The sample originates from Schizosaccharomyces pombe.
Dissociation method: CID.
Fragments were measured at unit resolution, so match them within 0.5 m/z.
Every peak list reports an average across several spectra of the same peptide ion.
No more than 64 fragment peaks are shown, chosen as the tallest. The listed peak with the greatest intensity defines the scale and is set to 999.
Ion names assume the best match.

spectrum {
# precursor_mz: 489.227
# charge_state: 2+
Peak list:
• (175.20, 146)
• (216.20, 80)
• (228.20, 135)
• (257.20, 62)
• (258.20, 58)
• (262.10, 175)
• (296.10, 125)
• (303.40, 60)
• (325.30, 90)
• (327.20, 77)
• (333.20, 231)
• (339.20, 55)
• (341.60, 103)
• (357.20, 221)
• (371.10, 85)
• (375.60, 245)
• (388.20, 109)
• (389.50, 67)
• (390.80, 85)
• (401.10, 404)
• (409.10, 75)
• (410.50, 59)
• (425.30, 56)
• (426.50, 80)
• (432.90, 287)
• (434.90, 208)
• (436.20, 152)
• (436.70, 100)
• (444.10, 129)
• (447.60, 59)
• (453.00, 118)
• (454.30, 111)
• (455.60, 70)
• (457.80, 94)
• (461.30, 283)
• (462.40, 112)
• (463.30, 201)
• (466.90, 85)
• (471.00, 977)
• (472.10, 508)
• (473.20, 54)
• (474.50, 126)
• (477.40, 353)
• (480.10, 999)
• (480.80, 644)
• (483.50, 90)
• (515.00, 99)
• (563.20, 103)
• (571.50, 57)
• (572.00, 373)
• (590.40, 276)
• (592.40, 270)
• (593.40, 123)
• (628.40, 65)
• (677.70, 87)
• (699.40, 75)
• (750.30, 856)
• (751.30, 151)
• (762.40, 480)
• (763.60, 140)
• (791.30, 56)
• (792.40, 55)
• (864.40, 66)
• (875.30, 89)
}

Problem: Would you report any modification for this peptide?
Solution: Yes. To report: carbamidomethylation on C3.

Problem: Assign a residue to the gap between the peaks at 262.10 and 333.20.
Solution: Taking the difference yields 71.10, in agreement with alanine (A), residue mass 71.04.

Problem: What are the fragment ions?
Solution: 175.20 [y1]; 228.20 [b2]; 262.10 [y2]; 333.20 [y3]; 371.10 [b3-NH3]; 388.20 [b3]; 432.90 [y7(2+)]; 461.30 [y4]; 462.40 [y4 iso1]; 480.10 [prec-H2O(2+)]; 590.40 [y5]; 628.40 [b5-NH3]; 699.40 [b6-NH3]; 750.30 [y6]; 751.30 [y6 iso1]; 864.40 [y7]

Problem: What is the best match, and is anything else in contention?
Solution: LNC(+57.02)EQASR
Certainty: 0.99

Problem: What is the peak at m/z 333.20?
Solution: The peak at m/z 333.20 is y3: the last 3 residues (ASR), charge 1+.

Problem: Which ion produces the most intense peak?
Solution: The m/z 480.10 peak is prec-H2O(2+), meaning the whole peptide after loss of water.

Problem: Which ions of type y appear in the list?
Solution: y1, y2, y3, y4, y5, y6 and y7.